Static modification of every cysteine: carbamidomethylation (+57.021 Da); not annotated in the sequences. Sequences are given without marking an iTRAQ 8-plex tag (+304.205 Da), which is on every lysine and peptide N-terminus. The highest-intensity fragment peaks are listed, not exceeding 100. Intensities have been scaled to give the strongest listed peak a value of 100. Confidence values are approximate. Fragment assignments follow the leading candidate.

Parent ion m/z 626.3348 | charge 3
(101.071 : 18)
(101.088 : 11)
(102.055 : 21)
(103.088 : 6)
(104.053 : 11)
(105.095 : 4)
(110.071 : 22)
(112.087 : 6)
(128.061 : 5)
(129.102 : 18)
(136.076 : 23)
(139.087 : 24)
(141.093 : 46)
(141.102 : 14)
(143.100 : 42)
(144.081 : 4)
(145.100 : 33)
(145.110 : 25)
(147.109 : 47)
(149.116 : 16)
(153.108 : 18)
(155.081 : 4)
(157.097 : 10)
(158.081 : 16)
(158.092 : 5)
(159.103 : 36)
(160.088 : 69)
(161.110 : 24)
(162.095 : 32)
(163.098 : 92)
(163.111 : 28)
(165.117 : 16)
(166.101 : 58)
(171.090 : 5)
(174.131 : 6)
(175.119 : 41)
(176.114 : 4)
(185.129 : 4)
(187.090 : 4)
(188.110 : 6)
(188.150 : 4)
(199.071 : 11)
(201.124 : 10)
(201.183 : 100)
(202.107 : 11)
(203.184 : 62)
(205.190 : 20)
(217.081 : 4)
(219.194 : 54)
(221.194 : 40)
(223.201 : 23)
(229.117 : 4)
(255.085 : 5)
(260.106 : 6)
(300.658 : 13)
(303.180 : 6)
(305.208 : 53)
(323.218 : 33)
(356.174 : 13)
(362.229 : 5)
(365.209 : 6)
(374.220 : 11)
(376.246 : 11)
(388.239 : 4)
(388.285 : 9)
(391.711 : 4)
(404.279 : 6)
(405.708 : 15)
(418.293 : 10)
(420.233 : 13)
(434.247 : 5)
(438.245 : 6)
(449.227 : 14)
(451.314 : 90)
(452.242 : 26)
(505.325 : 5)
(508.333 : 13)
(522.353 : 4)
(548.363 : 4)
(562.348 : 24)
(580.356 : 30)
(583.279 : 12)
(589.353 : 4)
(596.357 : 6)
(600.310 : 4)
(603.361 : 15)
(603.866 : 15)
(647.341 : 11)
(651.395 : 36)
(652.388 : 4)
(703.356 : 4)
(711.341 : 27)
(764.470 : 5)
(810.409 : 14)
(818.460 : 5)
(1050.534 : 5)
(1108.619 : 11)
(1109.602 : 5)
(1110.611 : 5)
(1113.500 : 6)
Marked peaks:
y1 451.314
y2 580.356
y3 651.395
y4 764.470
b1 452.242
b2 583.279
b3 711.341
b4 810.409
b7 1113.500
y2-H2O 562.348
y7-NH3 1050.534
b3-CH4SO 647.341
Imm-Q 101.071
Imm-E 102.055
Imm-M 104.053
intact tag 305.208
Call: M(ox)MQVSSELAEK 85%
PTMs: oxidation on M1
Formula: C65[13C]14H137N19[15N]2O26S2
Calculated mass: 1875.9895 Da
Matched intensity: 21%
Bond coverage: 8 of 10
Protein: Nucleoside diphosphate kinase (ndk, B0JHT4)
Measured neutral mass: 1875.983 Da

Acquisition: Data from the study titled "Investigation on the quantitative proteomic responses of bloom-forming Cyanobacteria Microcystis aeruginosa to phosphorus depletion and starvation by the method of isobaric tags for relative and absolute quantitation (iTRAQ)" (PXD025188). Sample organism: Microcystis aeruginosa. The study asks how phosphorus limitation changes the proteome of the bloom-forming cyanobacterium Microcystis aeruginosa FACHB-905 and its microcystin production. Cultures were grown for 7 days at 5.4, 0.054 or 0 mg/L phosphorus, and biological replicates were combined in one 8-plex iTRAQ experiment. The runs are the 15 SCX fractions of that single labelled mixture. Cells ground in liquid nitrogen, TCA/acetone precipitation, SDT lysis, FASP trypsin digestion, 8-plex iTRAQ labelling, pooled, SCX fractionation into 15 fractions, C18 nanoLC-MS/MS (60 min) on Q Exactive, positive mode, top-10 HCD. Conditions of this sample: strain: FACHB-905; material: cells; medium: BG-11 with varied phosphorus; time: 7 days; mixed conditions: phosphorus 5.4 mg/L (2 replicates), 0.054 mg/L (3 replicates), 0 mg/L (3 replicates); fraction: SCX fraction 10. Proteolytic enzyme: trypsin. Data were collected with HCD fragmentation on Q Exactive HF.